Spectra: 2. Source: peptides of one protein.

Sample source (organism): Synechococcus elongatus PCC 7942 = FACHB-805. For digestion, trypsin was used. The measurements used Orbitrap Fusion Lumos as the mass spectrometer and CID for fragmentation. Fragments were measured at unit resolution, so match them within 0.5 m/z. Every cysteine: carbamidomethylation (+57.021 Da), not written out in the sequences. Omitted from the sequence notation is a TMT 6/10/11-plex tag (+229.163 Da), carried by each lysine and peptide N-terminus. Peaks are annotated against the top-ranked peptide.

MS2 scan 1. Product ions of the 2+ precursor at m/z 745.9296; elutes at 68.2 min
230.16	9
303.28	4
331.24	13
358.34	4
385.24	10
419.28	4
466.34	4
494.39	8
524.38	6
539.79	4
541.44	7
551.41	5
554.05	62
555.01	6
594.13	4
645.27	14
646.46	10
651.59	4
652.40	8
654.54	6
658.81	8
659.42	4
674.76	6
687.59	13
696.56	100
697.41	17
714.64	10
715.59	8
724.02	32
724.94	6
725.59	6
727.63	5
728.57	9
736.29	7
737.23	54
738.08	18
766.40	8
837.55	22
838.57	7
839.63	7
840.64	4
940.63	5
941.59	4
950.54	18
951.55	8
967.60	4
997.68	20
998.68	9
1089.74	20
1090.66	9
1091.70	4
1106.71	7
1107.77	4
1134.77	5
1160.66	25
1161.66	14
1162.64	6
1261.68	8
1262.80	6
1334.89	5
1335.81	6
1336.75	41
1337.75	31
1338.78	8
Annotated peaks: y4 = 385.24, y5 +R = 541.44, y6 +I = 654.54, y7 +A = 725.59, y8 +N = 839.63, y9 +T = 940.63, y10 +G = 997.68, y11 +Y = 1160.66, b1 +T = 331.24, b2 +Y = 494.39, b3 +G = 551.41, b4 +T = 652.40, b5 +N = 766.40, b6 +A = 837.55, b7 +I = 950.54, b8 +R = 1106.71, b8^2+ = 554.05, b11^2+ +PIG = 687.59, y5-17 = 524.38, a1 = 303.28, a2 = 466.34, precursor-18^2+ = 737.23, b6 isotope = 838.57, y8 isotope = 840.64, y9 isotope = 941.59, b7 isotope = 951.55, y10 isotope = 998.68, b8 isotope = 1107.77, y11 isotope = 1161.66
Putative peptide: TYGTNAIRPIGV [firm]

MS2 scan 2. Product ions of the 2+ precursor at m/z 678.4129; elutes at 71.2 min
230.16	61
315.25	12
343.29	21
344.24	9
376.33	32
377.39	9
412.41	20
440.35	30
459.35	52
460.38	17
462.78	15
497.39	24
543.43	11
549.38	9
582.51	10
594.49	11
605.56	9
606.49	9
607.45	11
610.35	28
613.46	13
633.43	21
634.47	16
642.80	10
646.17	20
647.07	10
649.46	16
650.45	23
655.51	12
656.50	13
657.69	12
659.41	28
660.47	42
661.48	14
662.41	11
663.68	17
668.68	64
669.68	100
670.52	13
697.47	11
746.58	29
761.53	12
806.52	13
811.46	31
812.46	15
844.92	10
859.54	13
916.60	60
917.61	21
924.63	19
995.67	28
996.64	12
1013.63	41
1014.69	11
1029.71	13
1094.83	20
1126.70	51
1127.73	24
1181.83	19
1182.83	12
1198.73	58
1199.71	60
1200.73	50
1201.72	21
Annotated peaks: y6 = 659.41, y7 +S = 746.58, y8 +I = 859.54, y9 +G = 916.60, y10 +I = 1029.71, b2 +PI = 440.35, b3 +G = 497.39, b4 +I = 610.35, b5 +S = 697.47, b6 +N = 811.46, b7 +L = 924.63, b8 +A = 995.67, b9 +V = 1094.83, b10 +S = 1181.83, y3-18 = 343.29, a2 = 412.41, a4 = 582.51, precursor-18^2+ = 669.68, b6 isotope = 812.46, y9 isotope = 917.61, b8 isotope = 996.64, b10 isotope = 1182.83
Putative peptide: PIGISNLAVSR [firm]

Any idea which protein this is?
Uncharacterized protein (Synpcc7942_1434, Q31NA5).

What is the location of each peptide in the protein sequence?
PIGISNLAVSR (105-115), TYGTNAIRPIGV (116-127).

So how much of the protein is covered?
23 of 199 amino acid residues (12%).